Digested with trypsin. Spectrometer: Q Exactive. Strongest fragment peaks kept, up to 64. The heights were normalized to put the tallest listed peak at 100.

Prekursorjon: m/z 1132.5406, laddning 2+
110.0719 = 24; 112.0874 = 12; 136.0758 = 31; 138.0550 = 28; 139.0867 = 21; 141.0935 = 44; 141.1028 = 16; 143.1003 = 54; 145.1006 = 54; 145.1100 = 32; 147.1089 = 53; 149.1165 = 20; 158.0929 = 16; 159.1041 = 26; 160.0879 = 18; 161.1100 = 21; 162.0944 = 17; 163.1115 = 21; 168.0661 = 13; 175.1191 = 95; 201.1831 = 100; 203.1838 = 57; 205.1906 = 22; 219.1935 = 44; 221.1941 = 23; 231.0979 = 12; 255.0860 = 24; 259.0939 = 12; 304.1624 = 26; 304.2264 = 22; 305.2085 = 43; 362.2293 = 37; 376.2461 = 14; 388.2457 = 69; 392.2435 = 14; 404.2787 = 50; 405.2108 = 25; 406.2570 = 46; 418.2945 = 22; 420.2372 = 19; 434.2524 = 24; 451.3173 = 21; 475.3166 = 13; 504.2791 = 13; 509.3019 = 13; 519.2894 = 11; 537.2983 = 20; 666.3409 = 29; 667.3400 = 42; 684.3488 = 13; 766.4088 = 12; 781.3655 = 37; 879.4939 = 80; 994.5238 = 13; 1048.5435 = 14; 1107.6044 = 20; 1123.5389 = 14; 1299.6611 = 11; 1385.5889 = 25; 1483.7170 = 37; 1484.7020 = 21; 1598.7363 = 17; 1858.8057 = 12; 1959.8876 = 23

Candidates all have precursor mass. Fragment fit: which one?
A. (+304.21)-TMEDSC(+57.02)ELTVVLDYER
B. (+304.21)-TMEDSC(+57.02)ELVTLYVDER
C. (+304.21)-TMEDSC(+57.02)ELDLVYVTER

C ((+304.21)-TMEDSC(+57.02)ELDLVYVTER). Tally of matched b and y ions: 11 for A, 11 for B and 17 for C.

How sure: 0.99
Interpreted peaks: Imm-R-NH3 = 112.0874; Imm-Y = 136.0758; y1-NH3 = 158.0929; y1 = 175.1191; y2 = 304.1624; y3 = 405.2108; b1 = 406.2570; y4 = 504.2791; a2 = 509.3019; b2-H2O = 519.2894; b2 = 537.2983; b3 = 666.3409; y5 = 667.3400; y6 = 766.4088; b4 = 781.3655; y7 = 879.4939; y8 = 994.5238; y9 = 1107.6044; parent-H2O^2 = 1123.5389; b9 = 1385.5889; y12 = 1483.7170; y13 = 1598.7363; y15 = 1858.8057